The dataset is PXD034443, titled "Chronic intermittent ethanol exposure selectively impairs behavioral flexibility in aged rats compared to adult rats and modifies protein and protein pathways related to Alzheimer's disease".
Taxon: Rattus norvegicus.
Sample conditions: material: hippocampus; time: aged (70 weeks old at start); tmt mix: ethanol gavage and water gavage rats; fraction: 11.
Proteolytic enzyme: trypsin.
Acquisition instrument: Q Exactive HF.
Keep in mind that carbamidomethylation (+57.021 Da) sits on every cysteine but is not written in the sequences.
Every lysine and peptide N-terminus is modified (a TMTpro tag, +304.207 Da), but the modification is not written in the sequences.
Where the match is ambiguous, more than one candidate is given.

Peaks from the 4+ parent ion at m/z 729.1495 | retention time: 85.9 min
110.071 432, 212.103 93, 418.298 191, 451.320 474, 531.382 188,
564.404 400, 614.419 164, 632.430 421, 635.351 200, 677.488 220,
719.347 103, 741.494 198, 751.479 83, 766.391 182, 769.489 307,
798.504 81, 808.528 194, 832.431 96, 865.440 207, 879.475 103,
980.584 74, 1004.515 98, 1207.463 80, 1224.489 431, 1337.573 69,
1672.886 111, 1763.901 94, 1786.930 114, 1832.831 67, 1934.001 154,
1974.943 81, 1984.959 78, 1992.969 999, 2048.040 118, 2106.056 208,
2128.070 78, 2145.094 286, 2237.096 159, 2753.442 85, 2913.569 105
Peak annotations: y1 = 451.320; y2 = 564.404; y3 = 677.488; y4 = 808.528; y12 = 1672.886; y13 = 1786.930; y14 = 1934.001; y15 = 2048.040; y16 = 2145.094; b1 = 418.298; b2 = 531.382; b3 = 632.430; b4 = 769.489; b6 = 980.584; b13 = 1763.901; b15 = 1992.969; b16 = 2106.056; b17 = 2237.096; y16-NH3 = 2128.070; b3-H2O = 614.419; b4-H2O = 751.479; b15-H2O = 1974.943; a4 = 741.494; precursor = 2913.569; internal PN = 212.103; immonium H = 110.071
Best match: IITHPNFNGNTLDNDIMLIK + a sodium ion in place of a proton (+21.982 Da) (site open) 0.90
From protein: Trypsin (P00761)
Neutral mass: 2912.569 Da